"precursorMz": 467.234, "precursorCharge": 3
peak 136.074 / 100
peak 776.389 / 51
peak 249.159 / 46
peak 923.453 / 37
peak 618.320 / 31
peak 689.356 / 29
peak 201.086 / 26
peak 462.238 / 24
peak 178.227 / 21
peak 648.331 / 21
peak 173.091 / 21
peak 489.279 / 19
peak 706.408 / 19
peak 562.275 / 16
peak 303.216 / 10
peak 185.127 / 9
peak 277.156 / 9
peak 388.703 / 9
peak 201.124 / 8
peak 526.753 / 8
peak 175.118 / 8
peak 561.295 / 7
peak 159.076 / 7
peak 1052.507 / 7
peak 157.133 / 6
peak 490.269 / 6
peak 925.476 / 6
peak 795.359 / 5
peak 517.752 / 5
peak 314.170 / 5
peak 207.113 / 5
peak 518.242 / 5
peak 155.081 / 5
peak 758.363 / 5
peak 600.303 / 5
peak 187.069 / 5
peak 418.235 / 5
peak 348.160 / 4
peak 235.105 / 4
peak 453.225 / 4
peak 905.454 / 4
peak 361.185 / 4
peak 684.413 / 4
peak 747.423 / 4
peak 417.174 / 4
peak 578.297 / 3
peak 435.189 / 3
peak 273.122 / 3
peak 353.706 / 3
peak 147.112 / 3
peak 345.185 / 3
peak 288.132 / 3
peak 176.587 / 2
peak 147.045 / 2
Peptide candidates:
1. YLAEFSAEADRK (99%)
Modifications: none
Molecular formula: C62H94N16O21
Theoretical neutral mass: 1398.6779 Da
Cleavages seen: 10 of 11
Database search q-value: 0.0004
Protein match: Uncharacterized protein (I4F81_000676, A0ACC3BJH8)
Measured neutral mass: 1398.680 Da
Order not shown by the fragments: Y1-L2
Annotation:
- 136.074: immonium Y
- 147.112: y1
- 157.133: int(LA-CO)
- 159.076: int(SA)
- 173.091: int(AE-CO)
- 185.127: int(LA)
- 201.086: int(AE)
- 249.159: a2
- 277.156: b2
- 303.216: y2
- 314.170: int(LAE)
- 345.185: y6++
- 388.703: y7++
- 418.235: y3
- 435.189: int(AEFS)
- 453.225: y8-H2O++
- 462.238: y8++
- 489.279: y4
- 517.752: y9-H2O++
- 518.242: y9-NH3++
- 526.753: y9++
- 562.275: y10++
- 600.303: y5-H2O
- 618.320: y5
- 689.356: y6
- 776.389: y7
- 905.454: y8-H2O
- 923.453: y8
- 1052.507: y9

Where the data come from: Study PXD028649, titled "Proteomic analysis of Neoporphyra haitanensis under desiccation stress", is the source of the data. Material from Pyropia haitanensis was analysed. Proteolytic enzyme: trypsin. Recorded with HCD fragmentation (instrument: Orbitrap Fusion Lumos).